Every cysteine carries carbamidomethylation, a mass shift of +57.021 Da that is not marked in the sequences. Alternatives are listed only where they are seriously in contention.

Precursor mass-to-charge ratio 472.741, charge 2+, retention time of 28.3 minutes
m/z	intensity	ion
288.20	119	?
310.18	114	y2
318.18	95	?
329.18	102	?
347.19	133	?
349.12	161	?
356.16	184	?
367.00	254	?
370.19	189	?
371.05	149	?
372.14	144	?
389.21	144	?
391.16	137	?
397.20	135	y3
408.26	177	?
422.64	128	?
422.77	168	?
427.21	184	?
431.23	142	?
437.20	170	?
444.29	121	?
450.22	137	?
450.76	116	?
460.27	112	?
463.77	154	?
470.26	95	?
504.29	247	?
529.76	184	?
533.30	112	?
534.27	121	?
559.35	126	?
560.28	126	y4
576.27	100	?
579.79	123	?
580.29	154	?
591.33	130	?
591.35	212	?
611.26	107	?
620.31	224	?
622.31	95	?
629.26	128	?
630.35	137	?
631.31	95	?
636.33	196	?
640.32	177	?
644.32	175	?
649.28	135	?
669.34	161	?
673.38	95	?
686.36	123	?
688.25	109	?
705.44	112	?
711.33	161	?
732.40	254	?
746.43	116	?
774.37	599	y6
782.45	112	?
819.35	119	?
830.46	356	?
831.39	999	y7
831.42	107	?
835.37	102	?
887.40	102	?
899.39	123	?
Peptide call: LGDVYSYK (0.98)
Mods: none | Formula: C44H65N9O14 | Theoretical neutral mass: 943.4651 Da | Bond coverage: 5 of 7 | Residues whose order the peaks leave open: D3-V4, Y7-K8

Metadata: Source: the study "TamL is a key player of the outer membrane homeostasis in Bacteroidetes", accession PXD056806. Sample origin: Flavobacterium johnsoniae. Sample conditions: medium: CYE medium. The proteins were cleaved with trypsin. Acquisition was done on timsTOF Pro.